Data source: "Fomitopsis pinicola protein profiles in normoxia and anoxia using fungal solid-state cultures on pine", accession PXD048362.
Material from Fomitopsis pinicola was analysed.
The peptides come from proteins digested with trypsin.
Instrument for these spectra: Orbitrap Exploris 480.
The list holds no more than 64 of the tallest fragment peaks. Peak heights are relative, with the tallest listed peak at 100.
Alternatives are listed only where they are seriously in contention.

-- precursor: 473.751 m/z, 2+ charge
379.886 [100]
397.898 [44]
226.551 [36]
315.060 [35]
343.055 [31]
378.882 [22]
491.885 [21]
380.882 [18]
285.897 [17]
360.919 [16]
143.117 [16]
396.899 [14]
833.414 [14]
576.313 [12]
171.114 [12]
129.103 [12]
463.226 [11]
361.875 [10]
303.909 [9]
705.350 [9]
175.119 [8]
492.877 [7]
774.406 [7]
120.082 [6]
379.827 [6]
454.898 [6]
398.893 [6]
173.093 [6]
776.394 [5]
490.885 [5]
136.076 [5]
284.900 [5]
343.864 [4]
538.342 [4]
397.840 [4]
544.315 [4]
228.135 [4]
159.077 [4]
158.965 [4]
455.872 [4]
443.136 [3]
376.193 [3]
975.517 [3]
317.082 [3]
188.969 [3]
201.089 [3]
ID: LGAELSSNR
Confidence: 99%
Chemical formula: C38H67N13O15
Calculated monoisotopic mass: 945.4880 Da
Neutral mass: 945.487 Da
Order not shown by the fragments: S7-N8
Labelled peaks:
379.886 [100] [?]
397.898 [44] [?]
226.551 [36] [?]
315.060 [35] [?]
343.055 [31] [?]
378.882 [22] [?]
491.885 [21] [?]
380.882 [18] [?]
285.897 [17] [?]
360.919 [16] [?]
143.117 [16] [a2]
396.899 [14] [?]
833.414 [14] [y8]
576.313 [12] [y5]
171.114 [12] [b2]
129.103 [12] [?]
463.226 [11] [y4]
361.875 [10] [?]
303.909 [9] [?]
705.350 [9] [y6]
175.119 [8] [y1]
492.877 [7] [?]
774.406 [7] [?]
120.082 [6] [?]
379.827 [6] [?]
454.898 [6] [?]
398.893 [6] [?]
173.093 [6] [?]
776.394 [5] [y7]
490.885 [5] [?]
136.076 [5] [?]
284.900 [5] [?]
343.864 [4] [?]
538.342 [4] [?]
397.840 [4] [?]
544.315 [4] [?]
228.135 [4] [?]
159.077 [4] [?]
158.965 [4] [?]
455.872 [4] [?]
443.136 [3] [?]
376.193 [3] [y3]
975.517 [3] [?]
317.082 [3] [?]
188.969 [3] [?]
201.089 [3] [?]